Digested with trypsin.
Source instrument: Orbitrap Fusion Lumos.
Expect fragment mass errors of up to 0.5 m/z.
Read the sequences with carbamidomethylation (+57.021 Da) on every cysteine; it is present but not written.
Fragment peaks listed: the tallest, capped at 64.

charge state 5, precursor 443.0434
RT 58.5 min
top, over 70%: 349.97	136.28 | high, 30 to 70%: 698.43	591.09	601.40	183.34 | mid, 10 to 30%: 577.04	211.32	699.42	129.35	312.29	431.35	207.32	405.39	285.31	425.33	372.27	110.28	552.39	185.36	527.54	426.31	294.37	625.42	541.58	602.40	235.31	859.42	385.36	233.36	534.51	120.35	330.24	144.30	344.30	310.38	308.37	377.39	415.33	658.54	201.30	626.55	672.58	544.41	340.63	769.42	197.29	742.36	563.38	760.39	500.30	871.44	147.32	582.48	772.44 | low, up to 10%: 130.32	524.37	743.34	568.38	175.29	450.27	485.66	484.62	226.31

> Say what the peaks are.
147.32 y(1) +K, 294.37 y(2) +F, 431.35 y(3) +H, 544.41 y(4) +L, 601.40 y(5) +G, 698.43 y(6) +P, 349.97 y(6)++, 769.42 y(7) +A, 534.51 b(9)++, 591.09 b(10)++ +L, 185.36 b(3)++ or a(2), 110.28 immonium H, 136.28 immonium Y, 602.40 y(5) M+1, 699.42 y(6) M+1

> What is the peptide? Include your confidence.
{"VLRDDENKPLVYAPGLHFK": 0.99}

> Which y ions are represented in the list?
y1, y2, y3, y4, y5, y6 and y7.